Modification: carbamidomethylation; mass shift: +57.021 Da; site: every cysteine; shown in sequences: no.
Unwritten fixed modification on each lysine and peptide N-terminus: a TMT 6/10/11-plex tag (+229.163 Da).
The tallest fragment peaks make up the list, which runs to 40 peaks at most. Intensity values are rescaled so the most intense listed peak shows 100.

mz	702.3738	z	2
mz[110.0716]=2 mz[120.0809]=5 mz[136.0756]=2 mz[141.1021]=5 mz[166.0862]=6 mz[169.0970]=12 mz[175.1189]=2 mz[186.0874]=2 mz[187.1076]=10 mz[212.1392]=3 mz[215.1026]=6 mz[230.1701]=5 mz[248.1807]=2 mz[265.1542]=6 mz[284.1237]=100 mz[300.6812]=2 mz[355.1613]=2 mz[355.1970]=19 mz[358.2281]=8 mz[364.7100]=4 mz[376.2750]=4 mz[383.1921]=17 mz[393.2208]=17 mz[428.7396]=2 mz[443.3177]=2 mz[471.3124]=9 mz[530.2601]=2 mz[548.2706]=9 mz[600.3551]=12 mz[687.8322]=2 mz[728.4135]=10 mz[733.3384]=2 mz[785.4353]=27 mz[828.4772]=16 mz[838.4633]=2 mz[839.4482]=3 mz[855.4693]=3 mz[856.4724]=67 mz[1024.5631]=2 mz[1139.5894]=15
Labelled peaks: 166.0862 (y1 +F), 265.1542 (y2 +V), 548.2706 (y5 +PAD), 358.2281 (b1 +Q), 471.3124 (b2 +I), 600.3551 (b3 +E), 728.4135 (b4 +Q), 785.4353 (b5 +G), 856.4724 (b6 +A), 1024.5631 (b8 +PA), 1139.5894 (b9 +D), 530.2601 (y5-H2O), 838.4633 (b6-H2O), 839.4482 (b6-NH3), 443.3177 (a2), 828.4772 (a6), 141.1021 (AP-CO internal), 169.0970 (AP internal), 186.0874 (QG internal), 187.1076 (DV-CO internal), 215.1026 (DV internal), 284.1237 (PAD internal), 355.1613 (APAD internal), 383.1921 (PADV internal), 120.0809 (Imm-F), 230.1701 (cleaved tag)
Proposed peptide: QIEQGAPADVF - confident
Monoisotopic mass: 1402.7295 Da
Precursor mass error: +2.5 ppm
Intensity explained: 85%
Protein: Molybdate ABC transporter substrate-binding protein (modA, A0A6P1ZHP4)
Protein positions: 70-80
Order not fixed by the main ion series: P7-A8

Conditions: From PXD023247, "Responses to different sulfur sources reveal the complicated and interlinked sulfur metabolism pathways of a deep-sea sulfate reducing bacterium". Material from Oceanidesulfovibrio marinus was analysed. Sample conditions: run type: fraction series; strain: CS1; material: cells. Digested with trypsin. The peptide ions were fragmented by HCD; the mass spectrometer was Q Exactive Plus.